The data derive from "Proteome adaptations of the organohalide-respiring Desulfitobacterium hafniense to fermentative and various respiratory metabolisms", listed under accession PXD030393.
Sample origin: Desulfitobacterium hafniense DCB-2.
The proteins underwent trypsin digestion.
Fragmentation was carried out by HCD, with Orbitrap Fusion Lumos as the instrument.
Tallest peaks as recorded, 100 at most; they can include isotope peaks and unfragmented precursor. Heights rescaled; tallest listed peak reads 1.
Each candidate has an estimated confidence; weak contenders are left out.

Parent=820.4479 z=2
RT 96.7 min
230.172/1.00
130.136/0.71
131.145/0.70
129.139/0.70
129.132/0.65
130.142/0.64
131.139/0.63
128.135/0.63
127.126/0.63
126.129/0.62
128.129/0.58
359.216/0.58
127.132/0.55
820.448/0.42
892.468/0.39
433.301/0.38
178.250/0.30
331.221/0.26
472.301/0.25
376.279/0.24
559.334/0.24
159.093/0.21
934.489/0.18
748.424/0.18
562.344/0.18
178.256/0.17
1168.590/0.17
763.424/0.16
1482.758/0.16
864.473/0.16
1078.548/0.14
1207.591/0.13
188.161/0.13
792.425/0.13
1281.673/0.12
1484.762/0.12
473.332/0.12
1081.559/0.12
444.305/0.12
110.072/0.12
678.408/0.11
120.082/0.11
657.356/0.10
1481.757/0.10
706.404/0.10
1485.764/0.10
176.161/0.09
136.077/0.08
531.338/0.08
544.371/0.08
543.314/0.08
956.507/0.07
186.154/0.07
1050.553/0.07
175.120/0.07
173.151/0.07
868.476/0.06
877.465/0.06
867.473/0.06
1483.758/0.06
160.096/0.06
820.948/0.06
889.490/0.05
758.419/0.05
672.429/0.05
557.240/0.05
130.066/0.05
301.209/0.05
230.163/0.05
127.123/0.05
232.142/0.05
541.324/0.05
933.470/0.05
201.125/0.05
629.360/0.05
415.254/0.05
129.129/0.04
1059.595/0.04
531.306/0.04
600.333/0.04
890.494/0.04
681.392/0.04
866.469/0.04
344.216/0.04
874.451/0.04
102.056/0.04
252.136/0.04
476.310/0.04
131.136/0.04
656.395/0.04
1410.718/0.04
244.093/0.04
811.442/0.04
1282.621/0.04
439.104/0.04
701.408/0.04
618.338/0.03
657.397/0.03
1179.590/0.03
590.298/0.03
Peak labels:
- imm(E), 102.056
- imm(F), 120.082
- tag reporter, 126.129
- tag reporter, 127.123
- tag reporter, 127.126
- tag reporter, 127.132
- tag reporter, 128.129
- tag reporter, 128.135
- tag reporter, 129.129
- tag reporter, 129.132
- tag reporter, 129.139
- tag reporter, 130.136
- tag reporter, 130.142
- tag reporter, 131.136
- tag reporter, 131.139
- tag reporter, 131.145
- imm(W), 159.093
- imm(W) iso1, 160.096
- internal LS, 201.125
- intact tag, 230.172
- a1, 331.221
- b1, 359.216
- y1, 376.279
- y2, 433.301
- a2, 444.305
- b2, 472.301
- a3, 531.338
- b3-H2O, 541.324
- b3, 559.334
- y3, 562.344
- a4, 678.408
- b4, 706.404
- y4, 748.424
- b5, 763.424
- prec-H2O^2, 811.442
- prec^2, 820.448
- prec^2 iso1, 820.948
- a6, 864.473
- b6-H2O, 874.451
- y5, 877.465
- b6, 892.468
- y6, 934.489
- a7, 1050.553
- b7, 1078.548
- y7, 1081.559
- y8, 1168.590
- a8, 1179.590
- b8, 1207.591
- y9, 1281.673
Best candidate: [TMT6plex]-ELSFGEWEGK[TMT6plex] 0.99
Formula: C70[13C]8H116N14[15N]2O22
Calculated mass: 1638.8659 Da
Precursor mass error: +9.3 ppm
Explained intensity: 79%
Source protein: Phosphoglycerate mutase (Dhaf_2989, B8FYT9)
Taxon: Desulfitobacterium hafniense
Order not shown by the fragments: none